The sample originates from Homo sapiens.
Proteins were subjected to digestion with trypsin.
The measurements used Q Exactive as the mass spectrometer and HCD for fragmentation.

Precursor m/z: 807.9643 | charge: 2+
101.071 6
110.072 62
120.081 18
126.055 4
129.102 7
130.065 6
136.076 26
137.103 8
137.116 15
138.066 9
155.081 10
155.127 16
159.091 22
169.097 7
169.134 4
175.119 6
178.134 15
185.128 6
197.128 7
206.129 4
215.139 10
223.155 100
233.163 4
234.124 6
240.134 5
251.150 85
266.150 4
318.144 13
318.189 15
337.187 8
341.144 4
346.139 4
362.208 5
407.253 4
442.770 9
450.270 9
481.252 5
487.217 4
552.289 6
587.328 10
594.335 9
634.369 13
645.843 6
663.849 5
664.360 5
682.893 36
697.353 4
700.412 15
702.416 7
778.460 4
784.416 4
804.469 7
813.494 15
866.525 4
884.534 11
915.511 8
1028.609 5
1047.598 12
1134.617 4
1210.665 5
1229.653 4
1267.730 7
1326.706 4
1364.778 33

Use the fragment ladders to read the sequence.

The 2+ precursor ion, m/z 807.9643, has neutral mass 1613.914 Da.

The y series is read from the C-terminus and starts from water plus a proton (19.018):
y1 155.127: +136.109 = K(+8.01)
y2 318.189: +163.062 = Y
y3 481.252: +163.063 = Y
y4 552.289: +71.037 = A
y6 778.460: +226.171 = maybe L/I + L/I
y7 915.511: +137.051 = H
y8 1028.609: +113.098 = L/I
y(n) 1267.730: +239.121 = residues left unassigned
y(n) 1364.778: +97.048 = P
How far from the last y ion to MH+? 250.14 = a gap that may be H + L/I (this step gives no order)

Series: b; read from: N-terminus; start: a proton (1.007):
b2 251.150: +250.143 = a gap that may be H + L/I (this step gives no order)
b(n) 587.328: +336.178 = residues left unassigned
b(n) 700.412: +113.084 = L/I

From these steps alone: [gap 250.143]P[gap 239.121]LH[gap 226.171]AYYK(+8). Any L could be I.

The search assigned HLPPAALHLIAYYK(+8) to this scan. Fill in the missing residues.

Gap 250.143 -> HL (250.143)
Gap 239.121 -> PAA (239.127)
Gap 226.171 -> LI (226.168)
Its calculated mass is 1613.917 Da, and the precursor gives 1613.914.

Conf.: confident
Fragment matches: 223.155 = a2, 251.150 = b2, 110.072 = imm. H, 682.893 = y12^2+, 1364.778 = y12, 136.076 = imm. Y, 155.127 = y1, 700.412 = b7, 137.116 = y1-H2O, 318.189 = y2, 634.369 = y11^2+, 587.328 = b6, 450.270 = internal PPAAL, 915.511 = y7, 337.187 = internal PPAA, 169.097 = internal PA, 1267.730 = y11, 185.128 = internal AL, 552.289 = y4, 240.134 = internal PAA, 481.252 = y3, 1028.609 = y8, 266.150 = internal PPA, 778.460 = y6